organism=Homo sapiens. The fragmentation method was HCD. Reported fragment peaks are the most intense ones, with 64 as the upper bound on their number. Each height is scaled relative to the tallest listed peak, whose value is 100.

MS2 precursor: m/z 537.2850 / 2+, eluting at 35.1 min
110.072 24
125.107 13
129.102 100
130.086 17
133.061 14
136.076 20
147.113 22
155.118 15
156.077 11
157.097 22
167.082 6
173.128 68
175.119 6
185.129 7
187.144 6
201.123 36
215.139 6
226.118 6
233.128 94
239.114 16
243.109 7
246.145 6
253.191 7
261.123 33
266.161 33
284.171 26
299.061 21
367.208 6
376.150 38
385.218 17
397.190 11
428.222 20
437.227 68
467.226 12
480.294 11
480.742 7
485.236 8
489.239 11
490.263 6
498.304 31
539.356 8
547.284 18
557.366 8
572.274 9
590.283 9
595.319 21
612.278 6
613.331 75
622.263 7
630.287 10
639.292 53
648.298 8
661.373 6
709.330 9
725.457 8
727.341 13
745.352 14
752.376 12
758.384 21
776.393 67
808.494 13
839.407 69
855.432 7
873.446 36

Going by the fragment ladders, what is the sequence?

Precursor m/z 537.2850 at 2+ works out to 1072.555 Da neutral mass.

Starting from water plus a proton (19.018), the y series reads from the C-terminus:
y1 147.113: +128.095 = K
y2 284.171: +137.058 = H
y3 385.218: +101.047 = T
y4 498.304: +113.086 = L/I
y5 613.331: +115.027 = D
y6 776.393: +163.062 = Y
y7 873.446: +97.053 = P
From the final y ion to the whole peptide (MH+): 200.12 = possibly L/I + S, or T + V

These steps get as far as [200.12 Da]PYDLTHK, leaving the gaps open. L = Leu or Ile.

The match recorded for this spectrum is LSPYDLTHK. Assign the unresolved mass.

LS accounts for the 200.12 gap (calc. 200.116).
Peptide mass: 1072.555 Da (calculated).

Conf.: 99%
Assigned peaks: imm H 110.072 | y1-H2O 129.102 | y1-NH3 130.086 | imm Y 136.076 | y1 147.113 | a2 173.128 | LT-CO internal 187.144 | b2 201.123 | LT internal 215.139 | PY-CO internal 233.128 | TH internal 239.114 | PY internal 261.123 | y2-H2O 266.161 | y2 284.171 | y3-H2O 367.208 | PYD internal 376.150 | y3 385.218 | y7-H2O++ 428.222 | y7++ 437.227 | DLTH internal 467.226 | y4-H2O 480.294 | y8++ 480.742 | y4 498.304 | PYDLT internal 590.283 | y5-H2O 595.319 | y5 613.331 | PYDLTH internal 727.341 | y6-H2O 758.384 | y6 776.393 | y7-H2O 855.432 | y7 873.446